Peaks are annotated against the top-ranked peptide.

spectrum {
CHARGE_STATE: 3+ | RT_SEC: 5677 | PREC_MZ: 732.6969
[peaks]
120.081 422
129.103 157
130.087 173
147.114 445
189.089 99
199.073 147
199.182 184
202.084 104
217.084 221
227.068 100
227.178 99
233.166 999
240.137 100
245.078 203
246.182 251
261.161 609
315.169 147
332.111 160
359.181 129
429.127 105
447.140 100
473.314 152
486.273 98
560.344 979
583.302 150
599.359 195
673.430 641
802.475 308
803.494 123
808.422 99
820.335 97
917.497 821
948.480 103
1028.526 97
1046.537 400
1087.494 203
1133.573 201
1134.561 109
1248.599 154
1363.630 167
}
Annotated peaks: [(120.08, "imm. F"), (129.10, "y1-18"), (130.09, "y1-17"), (147.11, "y1"), (189.09, "int SE-28"), (199.07, "int SE-18"), (199.18, "int II-28"), (202.08, "int SN"), (217.08, "int SE"), (227.07, "int ED-18"), (227.18, "int II"), (233.17, "a2"), (245.08, "int ED"), (246.18, "y2"), (261.16, "b2"), (315.17, "int ISN"), (332.11, "int SED"), (447.14, "int SEDN[+0.9840]"), (473.31, "y4"), (560.34, "y5"), (599.36, "b6-18"), (673.43, "y6"), (802.48, "y7"), (917.50, "y8"), (948.48, "b9"), (1028.53, "y9-18"), (1046.54, "y9"), (1133.57, "y10"), (1248.60, "y11"), (1363.63, "y12")]
First choice: FIIGSVSEDN[+0.9840]SEDEISNLVK (strong, 85%); FIIGSVSEDNSEDEISNLVK at M+1 (very weak, 10%)
Deamidation and a 13C precursor both add about 1 Da.
Modified residues: deamidation on N10
Formula: C94H150N22O38
Mass error: +9.4 ppm
Bond coverage: 12 of 19

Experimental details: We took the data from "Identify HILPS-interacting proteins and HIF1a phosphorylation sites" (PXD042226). The analysed material came from Homo sapiens. Sample details: material: RNA pull-down eluate; treatment: bait: biotinylated antisense HILPS RNA (control). The enzyme used for digestion was trypsin. Spectra were recorded on Q Exactive using HCD fragmentation.